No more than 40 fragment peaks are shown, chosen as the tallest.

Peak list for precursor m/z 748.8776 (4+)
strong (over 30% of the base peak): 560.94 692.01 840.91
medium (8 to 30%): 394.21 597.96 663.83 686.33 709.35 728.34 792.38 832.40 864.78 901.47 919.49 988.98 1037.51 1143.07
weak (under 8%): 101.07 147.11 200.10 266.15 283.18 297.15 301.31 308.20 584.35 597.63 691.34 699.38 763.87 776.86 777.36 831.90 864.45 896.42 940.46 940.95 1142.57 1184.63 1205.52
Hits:
  GEGTGPPLPLPPAQPGAEGGGDRGAGDRPSPK | 90%
Modifications: none
Elemental formula: C127H202N40O44
Monoisotopic mass: 2991.4799 Da
Mass error: +0.5 ppm
Bonds covered: 14 of 31
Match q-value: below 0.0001
Observed mass: 2991.481 Da
Residues whose order the peaks leave open: G1-G5, P6-L8, P9-L10, G19-G26, R28-P31
What each peak is:
m/z 101.07: imm Q
m/z 147.11: y1
m/z 200.10: int(AQ)
m/z 266.15: int(PPA)
m/z 297.15: int(PAQ)
m/z 308.20: int(PPL)
m/z 394.21: int(PPAQ)
m/z 560.94: y18^3
m/z 584.35: y5
m/z 663.83: y14^2
m/z 691.34: b8-18
m/z 692.01: y22^3
m/z 699.38: y6
m/z 709.35: b8
m/z 728.34: y15^2
m/z 763.87: y16^2
m/z 792.38: y17^2
m/z 831.90: y18-18^2
m/z 832.40: y18-17^2
m/z 840.91: y18^2
m/z 864.45: y27^3
m/z 864.78: y27^3 iso1
m/z 896.42: y19-17^2
m/z 901.47: b10-18
m/z 919.49: b10
m/z 940.46: y20^2
m/z 988.98: y21^2
m/z 1037.51: y22^2
m/z 1142.57: y24^2
m/z 1143.07: y24^2 iso1
m/z 1184.63: b13

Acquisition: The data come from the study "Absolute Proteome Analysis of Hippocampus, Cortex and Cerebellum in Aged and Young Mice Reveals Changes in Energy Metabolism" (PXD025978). The sample was sourced from Mus musculus. Conditions of this sample: strain: C57BL/10J; extract: SDS lysate, MED FASP LysC and trypsin digest. The protease here was trypsin. The mass spectrometer used was Q Exactive HF, with HCD as the fragmentation method.